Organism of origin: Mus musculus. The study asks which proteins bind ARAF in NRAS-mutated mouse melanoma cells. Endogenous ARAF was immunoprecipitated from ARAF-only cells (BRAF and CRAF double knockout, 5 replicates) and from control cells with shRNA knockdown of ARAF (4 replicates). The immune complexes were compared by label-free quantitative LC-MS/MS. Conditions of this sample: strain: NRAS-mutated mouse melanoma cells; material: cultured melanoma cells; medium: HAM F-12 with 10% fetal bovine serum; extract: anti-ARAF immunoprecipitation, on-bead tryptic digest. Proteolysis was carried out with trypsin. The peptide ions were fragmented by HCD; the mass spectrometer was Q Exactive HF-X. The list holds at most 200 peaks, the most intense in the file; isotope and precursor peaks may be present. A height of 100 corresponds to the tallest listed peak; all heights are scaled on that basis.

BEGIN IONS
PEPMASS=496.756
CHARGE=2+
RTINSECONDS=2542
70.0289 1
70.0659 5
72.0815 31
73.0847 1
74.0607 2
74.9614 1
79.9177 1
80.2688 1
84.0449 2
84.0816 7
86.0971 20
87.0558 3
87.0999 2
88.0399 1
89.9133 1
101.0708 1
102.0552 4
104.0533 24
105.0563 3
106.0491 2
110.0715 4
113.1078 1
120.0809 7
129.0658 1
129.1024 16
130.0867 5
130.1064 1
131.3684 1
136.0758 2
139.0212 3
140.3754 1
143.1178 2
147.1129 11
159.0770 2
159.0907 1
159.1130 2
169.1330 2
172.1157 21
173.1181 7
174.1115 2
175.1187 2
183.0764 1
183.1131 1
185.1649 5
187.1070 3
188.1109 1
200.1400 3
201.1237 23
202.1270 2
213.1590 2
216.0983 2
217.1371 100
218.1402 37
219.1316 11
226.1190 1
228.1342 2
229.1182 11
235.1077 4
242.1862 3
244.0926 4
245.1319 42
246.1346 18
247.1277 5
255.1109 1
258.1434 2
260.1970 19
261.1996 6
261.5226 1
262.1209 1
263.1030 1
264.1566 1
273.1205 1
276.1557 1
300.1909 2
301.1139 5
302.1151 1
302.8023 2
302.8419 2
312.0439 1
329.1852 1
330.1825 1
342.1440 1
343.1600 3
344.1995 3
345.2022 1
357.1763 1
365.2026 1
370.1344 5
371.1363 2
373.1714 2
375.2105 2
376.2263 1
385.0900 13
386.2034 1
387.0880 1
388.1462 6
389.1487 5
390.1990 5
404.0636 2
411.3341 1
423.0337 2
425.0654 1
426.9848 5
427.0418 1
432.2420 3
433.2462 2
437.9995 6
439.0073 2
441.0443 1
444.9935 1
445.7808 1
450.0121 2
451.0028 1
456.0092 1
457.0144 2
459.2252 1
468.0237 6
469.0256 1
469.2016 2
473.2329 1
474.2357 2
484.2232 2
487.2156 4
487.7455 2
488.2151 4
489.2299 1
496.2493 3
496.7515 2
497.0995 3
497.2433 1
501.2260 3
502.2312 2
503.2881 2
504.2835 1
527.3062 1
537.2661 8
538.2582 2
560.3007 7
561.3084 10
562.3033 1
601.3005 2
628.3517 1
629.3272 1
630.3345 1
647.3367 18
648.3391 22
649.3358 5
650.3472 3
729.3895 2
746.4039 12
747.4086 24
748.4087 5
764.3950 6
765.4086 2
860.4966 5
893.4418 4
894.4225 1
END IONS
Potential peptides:
  VENLFNEK, 0.99
Chemical formula: C44H69N11O15
Calculated mass: 991.4975 Da
Taxon: Mus musculus
Observed mass: 991.497 Da
Peak assignments:
y(1)	147.1129
y(2)	276.1557
y(3)	390.1990
y(4)	537.2661
y(5)	650.3472
y(6)	764.3950
y(7)	893.4418
b(2)	229.1182
b(3)	343.1600
y(1)-18	129.1024
y(1)-17	130.0867
y(2)-18	258.1434
y(3)-17	373.1714
a(2)	201.1237
internal ENL	357.1763
Imm-V	72.0815
Imm-E-18	84.0449
Imm-K-17	84.0816
Imm-L/I	86.0971
Imm-N	87.0558
Imm-E	102.0552
Imm-F	120.0809
Imm-V M+1	73.0847
Imm-L/I M+1	87.0999
y(1)-18 M+1	130.1064
a(2) M+1	202.1270
Probable co-eluting peptide: MLVSGAGDIK (2+), giving b(2) 245.1319, y(2) 260.1970, b(3) 344.1995, y(6) 560.3007, y(7) 647.3367, y(8) 746.4039